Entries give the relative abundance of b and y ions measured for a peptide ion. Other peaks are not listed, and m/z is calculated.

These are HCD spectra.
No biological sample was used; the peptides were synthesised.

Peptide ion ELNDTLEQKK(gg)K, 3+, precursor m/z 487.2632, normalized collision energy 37
{147.113, 27.00%} y1
{243.134, 17.00%} b2
{387.727, 14.00%} y5++
{389.251, 71.00%} y2
{444.269, 29.00%} y6++
{494.793, 43.99%} y7++
{517.346, 45.00%} y3
{552.306, 36.01%} y8++
{609.328, 37.01%} y9++
{645.404, 40.99%} y4
{774.447, 100.00%} y5
{887.531, 34.01%} y6
{988.579, 18.01%} y7
{1103.605, 9.00%} y8

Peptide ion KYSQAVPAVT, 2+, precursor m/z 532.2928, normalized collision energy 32
{120.066, 40.99%} y1
{219.134, 17.00%} y2
{289.650, 1.00%} b5++
{292.166, 2.00%} b2
{339.184, 8.00%} b6++
{387.224, 24.00%} y4
{387.711, 12.00%} b7++
{423.229, 3.00%} b8++
{507.256, 2.00%} b4
{578.293, 17.00%} b5
{677.362, 77.98%} b6
{774.414, 3.00%} b7
{845.452, 100.00%} b8
{944.520, 18.01%} b9

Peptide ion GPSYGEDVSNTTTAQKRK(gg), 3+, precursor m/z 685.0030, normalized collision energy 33
{155.081, 28.00%} b2
{242.114, 28.00%} b3
{372.727, 1.00%} y5++
{405.177, 4.00%} b4
{423.251, 3.00%} y6++
{473.775, 5.00%} y7++
{524.299, 4.00%} y8++
{545.352, 6.00%} y3
{581.320, 6.00%} y9++
{624.836, 25.00%} y10++
{673.410, 10.00%} y4
{674.371, 22.00%} y11++
{706.268, 2.00%} b7
{731.884, 22.00%} y12++
{744.448, 14.00%} y5
{796.405, 23.00%} y13++
{805.336, 2.00%} b8
{824.916, 100.00%} y14++
{845.495, 21.00%} y6
{906.448, 39.99%} y15++
{946.543, 21.00%} y7
{949.964, 50.00%} y16++
{1047.591, 13.00%} y8
{1161.633, 11.00%} y9
{1248.666, 24.00%} y10
{1347.734, 3.00%} y11
{1462.761, 2.00%} y12

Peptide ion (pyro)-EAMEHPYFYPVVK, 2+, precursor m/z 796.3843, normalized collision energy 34
{147.113, 66.99%} y1
{246.181, 66.02%} y2
{314.117, 14.00%} b3
{345.250, 5.00%} y3
{442.302, 60.99%} y4
{506.779, 3.00%} y8++
{575.308, 7.00%} y9++
{580.218, 87.99%} b5
{605.366, 12.00%} y5
{677.271, 9.00%} b6
{752.434, 9.00%} y6
{840.334, 32.01%} b7
{915.497, 7.00%} y7
{987.403, 87.01%} b8
{1012.550, 50.98%} y8
{1150.466, 100.00%} b9
{1247.519, 6.00%} b10
{1346.587, 22.00%} b11
{1445.656, 5.00%} b12

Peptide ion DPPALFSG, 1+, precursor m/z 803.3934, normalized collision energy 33
{163.071, 2.00%} y2
{213.087, 25.00%} b2
{310.140, 45.00%} y3
{381.177, 100.00%} b4
{494.261, 58.98%} y5
{591.314, 13.00%} y6
{641.329, 42.99%} b6
{688.366, 13.00%} y7
{728.361, 14.00%} b7

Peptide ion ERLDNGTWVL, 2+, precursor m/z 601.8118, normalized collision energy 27
{132.102, 7.00%} y1
{231.170, 21.00%} y2
{286.151, 6.00%} b2
{393.691, 2.00%} b7++
{417.250, 2.00%} y3
{486.730, 11.00%} b8++
{514.262, 6.00%} b4
{536.265, 3.00%} b9++
{628.305, 2.00%} b5
{685.326, 3.00%} b6
{786.374, 41.99%} b7
{972.453, 100.00%} b8
{1071.522, 17.00%} b9

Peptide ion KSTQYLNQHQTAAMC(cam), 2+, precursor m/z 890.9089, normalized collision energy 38
{179.048, 100.00%} y1
{216.134, 10.00%} b2
{310.089, 36.01%} y2
{317.182, 4.00%} b3
{381.126, 2.00%} y3
{445.241, 4.00%} b4
{550.778, 12.00%} b9++
{608.304, 8.00%} b5
{614.807, 21.00%} b10++
{665.331, 9.00%} b11++
{700.849, 5.00%} b12++
{721.388, 11.00%} b6
{818.328, 6.00%} y7
{835.431, 10.00%} b7
{963.489, 17.00%} b8
{1100.548, 15.00%} b9
{1228.607, 2.00%} b10

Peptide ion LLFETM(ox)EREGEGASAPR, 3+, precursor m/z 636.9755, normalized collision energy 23
{227.175, 22.00%} b2
{374.244, 3.00%} b3
{430.241, 3.00%} y4
{503.286, 2.00%} b4
{515.257, 2.00%} y10++
{558.299, 5.00%} y6
{579.779, 3.00%} y11++
{653.296, 5.00%} y12++
{676.314, 2.00%} b11++
{703.820, 18.01%} y13++
{704.824, 4.00%} b12++
{768.341, 24.00%} y14++
{841.876, 100.00%} y15++
{898.418, 7.00%} y16++

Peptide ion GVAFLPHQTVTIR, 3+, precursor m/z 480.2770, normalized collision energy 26
{157.097, 23.00%} b2
{175.119, 2.00%} y1
{228.134, 8.00%} b3
{375.203, 1.00%} b4
{389.251, 2.00%} y3
{427.746, 22.00%} y7++
{476.272, 100.00%} y8++
{488.319, 2.00%} y4
{532.814, 22.00%} y9++
{589.367, 6.00%} y5
{606.348, 20.00%} y10++
{632.856, 1.00%} b12++
{641.867, 75.00%} y11++
{717.425, 11.00%} y6
{854.484, 4.00%} y7
{951.537, 20.00%} y8
{1064.621, 1.00%} y9

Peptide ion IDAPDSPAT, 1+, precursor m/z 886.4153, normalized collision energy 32
{191.103, 5.00%} y2
{229.118, 23.00%} b2
{288.155, 100.00%} y3
{300.155, 16.00%} b3
{375.187, 40.99%} y4
{587.267, 77.98%} y6
{599.267, 17.00%} b6
{658.304, 26.00%} y7